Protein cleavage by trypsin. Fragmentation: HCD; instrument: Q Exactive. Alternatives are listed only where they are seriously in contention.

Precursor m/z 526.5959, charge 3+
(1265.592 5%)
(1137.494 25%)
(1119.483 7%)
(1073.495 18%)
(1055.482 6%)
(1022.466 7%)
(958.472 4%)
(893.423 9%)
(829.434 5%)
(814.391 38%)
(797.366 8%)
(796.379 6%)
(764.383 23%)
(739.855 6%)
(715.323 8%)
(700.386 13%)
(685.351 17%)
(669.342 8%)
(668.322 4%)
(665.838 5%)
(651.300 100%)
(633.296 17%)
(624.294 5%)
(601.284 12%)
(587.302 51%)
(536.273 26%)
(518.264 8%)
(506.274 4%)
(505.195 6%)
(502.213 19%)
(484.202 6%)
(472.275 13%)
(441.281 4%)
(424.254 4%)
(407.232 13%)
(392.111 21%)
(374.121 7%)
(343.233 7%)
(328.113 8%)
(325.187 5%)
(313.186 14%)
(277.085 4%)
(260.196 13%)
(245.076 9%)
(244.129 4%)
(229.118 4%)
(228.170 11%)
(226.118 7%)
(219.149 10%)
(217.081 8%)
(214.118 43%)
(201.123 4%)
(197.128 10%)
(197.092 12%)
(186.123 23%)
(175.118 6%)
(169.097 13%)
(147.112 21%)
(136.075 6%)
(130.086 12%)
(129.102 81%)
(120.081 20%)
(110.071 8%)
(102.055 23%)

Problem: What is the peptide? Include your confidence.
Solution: VNVKN[Deamidated]EEIDEM[Oxidation]IK
Certainty: confident
Other contenders: none

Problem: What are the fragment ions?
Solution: y1 (147.112), y2 (260.196), y3 (407.232), y4 (536.273), y5 (651.300), y6 (764.383), y7 (893.423), y8 (1022.466), y9 (1137.494), y10 (1265.592), y10++ (633.296), y12++ (739.855), b2 (214.118), b3 (313.186), b4 (441.281), b6 (685.351), b7 (814.391), y1-H2O (129.102), y1-NH3 (130.086), y3-CH4SO (343.233), y4-CH4SO (472.275), y4-H2O (518.264), y5-CH4SO (587.302), y6-CH4SO (700.386), y8-CH4SO (958.472), y9-CH4SO (1073.495), y9-H2O (1119.483), y10-H2O++ (624.294), b2-NH3 (197.092), b4-NH3 (424.254), b6-NH3 (668.322), b7-H2O (796.379), b7-NH3 (797.366), a2 (186.123), ID-CO internal (201.123), N[Deamidated]E-CO internal (217.081), VK internal (228.170), ID internal (229.118), KN[Deamidated] internal (244.129), N[Deamidated]E internal (245.076), EM[Oxidation] internal (277.085), N[Deamidated]EE internal (374.121), DEM[Oxidation] internal (392.111), KN[Deamidated]EE internal (502.213), IDEM[Oxidation] internal (505.195), immonium E (102.055)

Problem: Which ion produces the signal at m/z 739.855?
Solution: You are looking at y12++ at m/z 739.855, which corresponds to the last 12 residues (NVKNEEIDEMIK), charge 2+.